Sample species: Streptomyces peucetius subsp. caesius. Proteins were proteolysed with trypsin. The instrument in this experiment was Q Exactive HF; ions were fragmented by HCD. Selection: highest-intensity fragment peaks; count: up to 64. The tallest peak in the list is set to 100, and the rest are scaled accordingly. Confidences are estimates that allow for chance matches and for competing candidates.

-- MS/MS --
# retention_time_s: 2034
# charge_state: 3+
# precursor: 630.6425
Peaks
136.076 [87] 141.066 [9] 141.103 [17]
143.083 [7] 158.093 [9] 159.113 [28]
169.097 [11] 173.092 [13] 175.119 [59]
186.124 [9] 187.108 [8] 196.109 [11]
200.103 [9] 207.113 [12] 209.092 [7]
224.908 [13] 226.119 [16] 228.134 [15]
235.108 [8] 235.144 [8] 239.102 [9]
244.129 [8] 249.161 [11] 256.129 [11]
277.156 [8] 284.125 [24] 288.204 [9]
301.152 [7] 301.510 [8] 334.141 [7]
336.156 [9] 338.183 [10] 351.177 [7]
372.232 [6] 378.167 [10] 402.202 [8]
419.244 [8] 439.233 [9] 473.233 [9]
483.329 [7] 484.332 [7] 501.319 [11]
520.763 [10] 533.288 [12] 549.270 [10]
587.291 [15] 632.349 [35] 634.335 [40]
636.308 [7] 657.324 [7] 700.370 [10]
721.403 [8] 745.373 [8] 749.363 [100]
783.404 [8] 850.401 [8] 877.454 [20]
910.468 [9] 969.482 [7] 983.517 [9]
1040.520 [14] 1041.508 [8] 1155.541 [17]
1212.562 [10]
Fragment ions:
175.119	y1
288.204	y2
419.244	y3
533.288	y4
634.335	y5
749.363	y6
877.454	y7
439.233	y7++
1040.520	y8
520.763	y8++
1155.541	y9
301.152	b2
402.202	b3
473.233	b4
636.308	b5
850.401	b7
158.093	y1-NH3
284.125	b2-NH3
173.092	internal-TA
207.113	internal-AY-CO
235.108	internal-AY
244.129	internal-KD
336.156	internal-TAY
378.167	internal-YVD
136.076	Imm-Y
Best hit: (cam)-DKTAYVDYKDTNMLR [60%] or DK(cam)TAYVDYKDTNMLR [15%] or another sequence or form [25%]
Too few site-determining ions to place the modification firmly.
Neutral mass: 1888.906 Da